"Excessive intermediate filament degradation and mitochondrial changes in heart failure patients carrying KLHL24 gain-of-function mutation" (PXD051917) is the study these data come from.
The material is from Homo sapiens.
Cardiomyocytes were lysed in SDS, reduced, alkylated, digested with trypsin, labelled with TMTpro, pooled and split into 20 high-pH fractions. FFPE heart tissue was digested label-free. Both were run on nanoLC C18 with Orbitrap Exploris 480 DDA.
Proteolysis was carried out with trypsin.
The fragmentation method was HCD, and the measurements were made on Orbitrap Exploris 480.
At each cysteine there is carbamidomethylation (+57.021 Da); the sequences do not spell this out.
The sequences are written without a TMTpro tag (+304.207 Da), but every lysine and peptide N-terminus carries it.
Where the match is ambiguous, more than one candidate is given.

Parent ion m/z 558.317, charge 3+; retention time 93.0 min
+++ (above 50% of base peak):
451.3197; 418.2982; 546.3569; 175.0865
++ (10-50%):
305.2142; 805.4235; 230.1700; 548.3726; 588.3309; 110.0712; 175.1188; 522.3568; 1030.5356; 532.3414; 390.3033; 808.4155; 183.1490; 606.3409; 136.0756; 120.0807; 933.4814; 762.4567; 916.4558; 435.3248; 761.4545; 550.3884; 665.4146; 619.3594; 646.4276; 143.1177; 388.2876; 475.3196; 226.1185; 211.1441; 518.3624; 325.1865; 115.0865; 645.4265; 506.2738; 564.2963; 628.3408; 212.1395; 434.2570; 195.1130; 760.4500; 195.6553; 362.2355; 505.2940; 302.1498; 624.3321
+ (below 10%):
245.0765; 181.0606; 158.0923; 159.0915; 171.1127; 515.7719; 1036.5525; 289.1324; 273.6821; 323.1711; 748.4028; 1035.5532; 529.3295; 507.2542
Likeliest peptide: LQPPQGELTVMR
Assignment confidence: 99%
Molecular formula: C67[13C]7H126N18[15N]2O21S
Monoisotopic mass: 1671.9303 Da
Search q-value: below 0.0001
Source protein: AP-4 complex subunit mu-1 (AP4M1, O00189)
Organism: Homo sapiens
Residues the ladder does not order: T9-M11
Interpreted peaks: 158.0923 y1-NH3+, 175.1188 y1+, 289.1324 y2-NH3+, 305.2142 cleaved tag, 323.1711 int(QPP), 390.3033 a1+, 418.2982 b1+, 506.2738 y4+, 507.2542 y9-NH3++, 515.7719 y9++, 518.3624 a2+, 529.3295 b2-NH3+, 546.3569 b2+, 564.2963 y10++, 619.3594 y5+, 748.4028 y6+, 805.4235 y7+, 916.4558 y8-NH3+, 933.4814 y8+, 1030.5356 y9+